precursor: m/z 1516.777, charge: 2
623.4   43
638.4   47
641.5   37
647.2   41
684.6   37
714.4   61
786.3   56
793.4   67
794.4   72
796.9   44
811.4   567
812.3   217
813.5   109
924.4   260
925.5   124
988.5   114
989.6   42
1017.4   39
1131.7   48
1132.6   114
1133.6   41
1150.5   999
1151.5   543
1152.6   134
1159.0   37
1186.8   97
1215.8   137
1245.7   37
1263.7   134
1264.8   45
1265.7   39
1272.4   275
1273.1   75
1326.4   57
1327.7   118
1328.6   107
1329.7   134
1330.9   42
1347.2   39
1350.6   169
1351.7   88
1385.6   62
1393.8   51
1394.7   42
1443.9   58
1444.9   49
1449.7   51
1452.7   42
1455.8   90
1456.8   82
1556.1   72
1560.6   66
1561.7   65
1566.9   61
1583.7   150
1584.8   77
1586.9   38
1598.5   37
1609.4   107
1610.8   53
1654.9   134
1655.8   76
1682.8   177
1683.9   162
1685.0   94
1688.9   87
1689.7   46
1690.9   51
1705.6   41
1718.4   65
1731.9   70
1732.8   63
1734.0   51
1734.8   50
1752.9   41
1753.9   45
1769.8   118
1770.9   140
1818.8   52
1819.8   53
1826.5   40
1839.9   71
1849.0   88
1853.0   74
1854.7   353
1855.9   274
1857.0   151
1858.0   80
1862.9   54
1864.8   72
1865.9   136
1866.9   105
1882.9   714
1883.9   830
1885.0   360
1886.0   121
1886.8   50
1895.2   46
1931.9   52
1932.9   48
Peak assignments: 714.4: y(6), 794.4: y(7)-NH3, 811.4: y(7), 812.3: y(7) isotope, 924.4: y(8), 925.5: y(8) isotope, 988.5: b(8), 989.6: b(8) isotope, 1132.6: y(10)-H2O, 1133.6: y(10)-H2O isotope, 1150.5: y(10), 1151.5: y(10) isotope, 1245.7: y(11)-H2O, 1263.7: y(11), 1264.8: y(11) isotope, 1272.4: y(22)^2+, 1327.7: b(11), 1328.6: b(11) isotope, 1329.7: y(23)^2+, 1350.6: y(12), 1351.7: y(12) isotope, 1449.7: y(13), 1455.8: b(12), 1456.8: b(12) isotope, 1560.6: y(14)-NH3, 1561.7: y(14)-NH3 isotope, 1583.7: b(13), 1584.8: b(13) isotope, 1654.9: a(14), 1682.8: b(14), 1683.9: b(14) isotope, 1688.9: y(15)-NH3, 1689.7: y(15)-NH3 isotope, 1752.9: b(15)-NH3, 1753.9: b(15)-NH3 isotope, 1769.8: b(15), 1770.9: b(15) isotope, 1818.8: y(16), 1819.8: y(16) isotope, 1865.9: b(16)-NH3, 1866.9: b(16)-NH3 isotope, 1882.9: b(16), 1883.9: b(16) isotope, 1931.9: y(17), 1932.9: y(17) isotope
Top hit: FQVDNNNRLLLQQVSLPELPGEYSMK
Match confidence: almost certain, 99%
Elemental formula: C134H214N36O42S
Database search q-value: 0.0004
Protein match: Alpha-2-macroglobulin (A2M, P01023)
Position in protein: 1290-1315
Neutral mass: 3031.539 Da

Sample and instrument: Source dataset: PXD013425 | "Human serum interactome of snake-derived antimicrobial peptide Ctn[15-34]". The sample was obtained from Homo sapiens. The protein sample was treated with trypsin for digestion. Spectra were recorded on LTQ Orbitrap Velos using CID fragmentation. Fragment masses are of low resolution, good to about 0.5 m/z.